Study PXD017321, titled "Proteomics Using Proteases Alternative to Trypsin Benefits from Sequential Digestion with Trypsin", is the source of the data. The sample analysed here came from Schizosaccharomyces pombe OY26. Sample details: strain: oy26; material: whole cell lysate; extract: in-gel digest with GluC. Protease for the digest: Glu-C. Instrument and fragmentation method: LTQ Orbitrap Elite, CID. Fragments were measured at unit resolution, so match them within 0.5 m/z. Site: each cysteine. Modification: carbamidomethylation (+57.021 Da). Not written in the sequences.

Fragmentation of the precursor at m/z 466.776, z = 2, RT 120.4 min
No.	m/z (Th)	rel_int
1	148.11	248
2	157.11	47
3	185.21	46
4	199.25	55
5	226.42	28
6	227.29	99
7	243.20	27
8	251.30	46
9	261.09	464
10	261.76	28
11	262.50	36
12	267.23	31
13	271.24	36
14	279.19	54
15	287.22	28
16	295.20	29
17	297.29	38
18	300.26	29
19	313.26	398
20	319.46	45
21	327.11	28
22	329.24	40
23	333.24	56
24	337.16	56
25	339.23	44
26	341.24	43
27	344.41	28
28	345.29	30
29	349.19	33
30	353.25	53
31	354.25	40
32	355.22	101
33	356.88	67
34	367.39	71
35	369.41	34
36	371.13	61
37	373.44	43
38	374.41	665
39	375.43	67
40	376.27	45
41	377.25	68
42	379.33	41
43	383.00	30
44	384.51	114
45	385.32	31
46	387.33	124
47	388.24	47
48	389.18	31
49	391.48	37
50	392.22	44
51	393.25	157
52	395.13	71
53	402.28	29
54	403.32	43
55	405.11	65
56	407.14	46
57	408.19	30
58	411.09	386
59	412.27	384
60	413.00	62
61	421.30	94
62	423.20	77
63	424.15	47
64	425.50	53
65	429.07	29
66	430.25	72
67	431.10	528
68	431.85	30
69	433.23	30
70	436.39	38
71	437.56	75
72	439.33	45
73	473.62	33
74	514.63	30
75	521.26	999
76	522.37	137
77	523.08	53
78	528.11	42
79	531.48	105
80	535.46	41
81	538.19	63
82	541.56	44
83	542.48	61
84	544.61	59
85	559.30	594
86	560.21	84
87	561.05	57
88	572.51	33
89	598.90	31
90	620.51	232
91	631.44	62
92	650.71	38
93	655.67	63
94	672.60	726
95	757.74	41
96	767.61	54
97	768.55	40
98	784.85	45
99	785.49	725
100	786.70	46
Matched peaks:
y1: 148.11
y2: 261.09
y3: 374.41
y4: 521.26
y5: 620.51
b2: 185.21
b3: 313.26
b5: 559.30
b6: 672.60
b7: 785.49
b3-H2O: 295.20
a2: 157.11
y3 13C: 375.43
y4 13C: 522.37
b5 13C: 560.21
Peptide candidates:
#1 ALQVFLLE (almost certain)
PTMs: none | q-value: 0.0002 | Order taken from the database: A1-L2